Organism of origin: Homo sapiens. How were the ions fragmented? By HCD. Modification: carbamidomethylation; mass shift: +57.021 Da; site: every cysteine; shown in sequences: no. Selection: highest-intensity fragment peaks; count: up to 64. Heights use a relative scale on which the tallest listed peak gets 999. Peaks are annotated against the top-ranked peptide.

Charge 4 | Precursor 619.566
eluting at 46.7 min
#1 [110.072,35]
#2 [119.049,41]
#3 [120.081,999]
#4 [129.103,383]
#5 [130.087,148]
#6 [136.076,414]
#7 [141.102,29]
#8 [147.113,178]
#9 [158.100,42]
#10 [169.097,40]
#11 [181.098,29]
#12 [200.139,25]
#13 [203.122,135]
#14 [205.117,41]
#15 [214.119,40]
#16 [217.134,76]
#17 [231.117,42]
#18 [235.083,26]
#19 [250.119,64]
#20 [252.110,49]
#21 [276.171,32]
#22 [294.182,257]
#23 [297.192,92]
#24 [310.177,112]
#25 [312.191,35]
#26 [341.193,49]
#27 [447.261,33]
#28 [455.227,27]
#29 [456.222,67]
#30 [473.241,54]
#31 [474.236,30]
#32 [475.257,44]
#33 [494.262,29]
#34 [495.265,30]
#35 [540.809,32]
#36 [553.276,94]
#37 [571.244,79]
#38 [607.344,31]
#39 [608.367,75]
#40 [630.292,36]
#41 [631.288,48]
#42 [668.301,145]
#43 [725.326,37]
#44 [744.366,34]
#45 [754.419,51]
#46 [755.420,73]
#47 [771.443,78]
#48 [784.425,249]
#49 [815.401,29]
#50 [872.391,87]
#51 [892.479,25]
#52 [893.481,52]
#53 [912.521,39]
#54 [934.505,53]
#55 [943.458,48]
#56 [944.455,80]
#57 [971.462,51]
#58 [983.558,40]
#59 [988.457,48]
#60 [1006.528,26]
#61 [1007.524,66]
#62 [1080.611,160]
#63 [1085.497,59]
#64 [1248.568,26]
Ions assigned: imm(F) 120.081, y_1-H2O 129.103, y_1-NH3 130.087, imm(Y) 136.076, int. PA-CO 141.102, y_1 147.113, int. PA 169.097, int. AK 200.139, int. VN 214.119, a_2 217.134, int. PTL-H2O 294.182, int. PAK 297.192, y_2 310.177, int. PTL 312.191, int. PSR 341.193, y_3-H2O 455.227, int. SRPD 456.222, y_3 473.241, int. VNYP 474.236, int. PTLY 475.257, y_9(2+) 540.809, int. PSRPD 553.276, int. PSRPDN[Deamidated] 668.301, y_6 784.425, b_8 872.391, y_7 912.521, y_8 983.558, y_9 1080.611
Likeliest peptide: FPSRPDN[Deamidated]GFVNYPAKPTLYYK
ID confidence: 0.90
PTMs: deamidation on N7; Chemical formula: C118H167N27O32; Matched intensity: 69%; Bond coverage: 8 of 20; Protein match: Beta-2-glycoprotein 1 (APOH, P02749); Location: 207-227; Order not shown by the fragments: F1-G8, F9-Y12, P16-L18